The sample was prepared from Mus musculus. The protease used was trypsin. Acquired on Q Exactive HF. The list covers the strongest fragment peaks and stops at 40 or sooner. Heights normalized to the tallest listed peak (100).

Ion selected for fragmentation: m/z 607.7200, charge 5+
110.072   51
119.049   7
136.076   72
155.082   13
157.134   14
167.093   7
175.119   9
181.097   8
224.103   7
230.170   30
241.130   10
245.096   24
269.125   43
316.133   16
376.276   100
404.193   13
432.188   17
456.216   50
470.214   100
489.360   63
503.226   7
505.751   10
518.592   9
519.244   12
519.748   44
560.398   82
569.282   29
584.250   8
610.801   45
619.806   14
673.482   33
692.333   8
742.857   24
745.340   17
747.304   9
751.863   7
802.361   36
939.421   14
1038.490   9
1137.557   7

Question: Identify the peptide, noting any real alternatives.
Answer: (tmt)-EC(cam)PEGHVVTYTPM(ox)APGNYLIAIK(tmt) (confidence 0.90)

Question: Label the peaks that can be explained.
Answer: 110.07 -> imm(H); 136.08 -> imm(Y); 155.08 -> internal PG; 230.17 -> whole tag; 245.10 -> internal PM(ox); 269.13 -> internal PGN; 316.13 -> internal PM(ox)A; 376.28 -> y1; 432.19 -> internal PGNY; 470.21 -> b6^2; 489.36 -> y2; 519.24 -> b2; 519.75 -> b7^2; 560.40 -> y3; 569.28 -> b8^2; 584.25 -> internal PM(ox)APGN; 610.80 -> b9-H2O^2; 619.81 -> b9^2; 673.48 -> y4; 692.33 -> b10-H2O^2; 742.86 -> b11-H2O^2; 745.34 -> b4; 751.86 -> b11^2; 802.36 -> b5; 939.42 -> b6; 1038.49 -> b7; 1137.56 -> b8

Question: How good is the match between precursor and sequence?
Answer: The deviation from the calculated m/z of 607.7215 is -2.4 ppm.

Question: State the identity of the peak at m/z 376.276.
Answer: The peak at m/z 376.276 is assigned to y1, which represents the last residue (K), charge 1+.